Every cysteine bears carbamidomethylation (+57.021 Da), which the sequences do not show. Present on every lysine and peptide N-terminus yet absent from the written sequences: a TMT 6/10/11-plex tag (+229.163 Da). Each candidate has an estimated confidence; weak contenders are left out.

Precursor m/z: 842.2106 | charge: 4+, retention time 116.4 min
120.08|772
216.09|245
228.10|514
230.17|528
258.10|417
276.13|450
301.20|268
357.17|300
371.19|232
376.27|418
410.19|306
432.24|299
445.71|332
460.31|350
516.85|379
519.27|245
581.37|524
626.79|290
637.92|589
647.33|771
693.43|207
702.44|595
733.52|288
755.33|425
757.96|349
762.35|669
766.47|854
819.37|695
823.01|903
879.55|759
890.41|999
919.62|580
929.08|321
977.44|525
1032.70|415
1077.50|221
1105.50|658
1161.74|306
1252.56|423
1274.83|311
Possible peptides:
1) AMSQDGASQFQEVILQELELSVKK, firm
Chemical formula: C140[13C]12H252N33[15N]3O46S; Error: -11.5 ppm; Taxon: Mus musculus; Neutral mass: 3364.813 Da; Residues whose order the peaks leave open: Q11-E12, S21-V22
Fragment annotation: b7 (890.41), y10++ (823.01), y9++ (766.47), F immonium (120.08), b4 (647.33), y11++ (879.55), b6 (819.37), b5 (762.35), b9 (1105.50), y8++ (702.44), y7++ (637.92), y4 (919.62), cleaved tag (230.17), b8 (977.44), y6++ (581.37), int QF (276.13), b10 (1252.56), y1 (376.27), int QE (258.10), y5 (1032.70), y5++ (516.85), y4++ (460.31), y9-NH3++ (757.96), y12++ (929.08), y7 (1274.83), y6 (1161.74), int QEV (357.17), b2 (432.24), y2 (733.52), b1 (301.20), int SQ (216.09), b3 (519.27), int LQE (371.19), a9 (1077.50), y8-H2O++ (693.43)

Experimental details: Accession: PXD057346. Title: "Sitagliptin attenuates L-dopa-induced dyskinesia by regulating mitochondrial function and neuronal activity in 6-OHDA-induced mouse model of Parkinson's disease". This one is from Mus musculus. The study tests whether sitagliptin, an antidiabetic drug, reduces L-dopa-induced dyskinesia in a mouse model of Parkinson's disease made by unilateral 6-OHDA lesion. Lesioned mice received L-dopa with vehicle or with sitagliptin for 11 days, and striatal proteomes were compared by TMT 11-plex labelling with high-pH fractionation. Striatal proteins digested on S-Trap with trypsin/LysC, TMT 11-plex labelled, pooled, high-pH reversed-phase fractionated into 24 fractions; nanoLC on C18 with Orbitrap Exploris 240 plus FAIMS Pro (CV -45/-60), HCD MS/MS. Sample conditions: run type: fraction series; material: striatum; mixed conditions: vehicle + L-dopa and sitagliptin + L-dopa; fraction: fraction 09. enzyme=trypsin. Which instrument and fragmentation? Orbitrap Exploris 240 and HCD.